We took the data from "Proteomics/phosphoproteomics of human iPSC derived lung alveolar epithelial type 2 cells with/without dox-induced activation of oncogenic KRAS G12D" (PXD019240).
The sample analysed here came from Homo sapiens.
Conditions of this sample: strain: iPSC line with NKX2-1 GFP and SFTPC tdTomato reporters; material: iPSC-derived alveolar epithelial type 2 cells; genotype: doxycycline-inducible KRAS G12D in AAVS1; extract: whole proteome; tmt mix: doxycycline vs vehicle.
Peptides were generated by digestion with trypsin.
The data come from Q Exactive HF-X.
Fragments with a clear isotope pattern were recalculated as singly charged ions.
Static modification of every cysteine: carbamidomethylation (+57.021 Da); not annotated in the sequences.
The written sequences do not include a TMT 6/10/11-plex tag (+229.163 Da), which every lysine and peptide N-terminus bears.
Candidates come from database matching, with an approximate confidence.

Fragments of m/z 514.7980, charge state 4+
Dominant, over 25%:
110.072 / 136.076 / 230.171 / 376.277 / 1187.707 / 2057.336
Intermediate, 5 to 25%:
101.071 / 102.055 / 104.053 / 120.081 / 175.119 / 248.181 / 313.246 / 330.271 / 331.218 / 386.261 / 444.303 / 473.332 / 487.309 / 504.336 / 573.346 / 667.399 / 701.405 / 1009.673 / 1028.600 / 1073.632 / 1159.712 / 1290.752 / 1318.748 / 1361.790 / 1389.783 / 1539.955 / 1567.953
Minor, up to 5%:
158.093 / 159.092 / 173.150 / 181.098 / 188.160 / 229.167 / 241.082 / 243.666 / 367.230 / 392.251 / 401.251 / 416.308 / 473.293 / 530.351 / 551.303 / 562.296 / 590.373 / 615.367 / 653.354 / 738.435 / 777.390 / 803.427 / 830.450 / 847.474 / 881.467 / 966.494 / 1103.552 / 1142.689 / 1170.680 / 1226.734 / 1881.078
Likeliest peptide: TLEQEKMAYQK
Reliability: secure
Mods: only the fixed ones; Chemical formula: C83[13C]12H157N18[15N]3O26S; Theoretical neutral mass: 2055.1643 Da; Error: -0.7 ppm; Intensity explained: 64%; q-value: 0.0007; Protein's organism: Homo sapiens; Neutral mass: 2055.163 Da; Order not shown by the fragments: none
Marked peaks: {"Q immonium": 101.07, "E immonium": 102.06, "M immonium": 104.05, "Y immonium": 136.08, "intact tag": 230.17, "b1": 331.22, "y1": 376.28, "a2": 416.31, "b2": 444.30, "y2-NH3": 487.31, "y2": 504.34, "b3": 573.35, "internal-QEK": 615.37, "y3": 667.40, "b4": 701.41, "y4": 738.44, "b5": 830.45, "a6": 1159.71, "b6-NH3": 1170.68, "b6": 1187.71, "y6": 1226.73, "a7": 1290.75, "b7": 1318.75, "a8": 1361.79, "b8": 1389.78}